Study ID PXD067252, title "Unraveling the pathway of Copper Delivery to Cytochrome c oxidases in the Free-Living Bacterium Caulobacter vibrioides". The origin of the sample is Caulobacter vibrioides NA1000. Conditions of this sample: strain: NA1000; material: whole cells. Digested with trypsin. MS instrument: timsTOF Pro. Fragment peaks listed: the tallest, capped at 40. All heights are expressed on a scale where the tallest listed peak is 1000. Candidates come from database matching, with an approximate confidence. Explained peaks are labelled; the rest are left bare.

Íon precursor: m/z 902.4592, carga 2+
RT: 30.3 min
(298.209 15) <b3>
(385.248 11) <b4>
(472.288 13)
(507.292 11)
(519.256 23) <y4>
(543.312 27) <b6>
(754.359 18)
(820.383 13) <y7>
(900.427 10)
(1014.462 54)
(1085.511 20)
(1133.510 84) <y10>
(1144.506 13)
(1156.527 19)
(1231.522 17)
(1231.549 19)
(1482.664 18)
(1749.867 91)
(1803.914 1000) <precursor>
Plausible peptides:
  ALLSSAKPESSVDEGWK | fairly high
Modifications: none
Molecular formula: C79H126N20O28
Monoisotopic mass: 1802.9050 Da
Matched intensity: 79%
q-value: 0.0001
Source protein: FAD-linked oxidoreductase (CCNA_01277, A0A0H3C651)
Position in protein: 309-325
Residues whose order the peaks leave open: A1-L3, S5-A6, P8-S10, S11-D13, E14-K17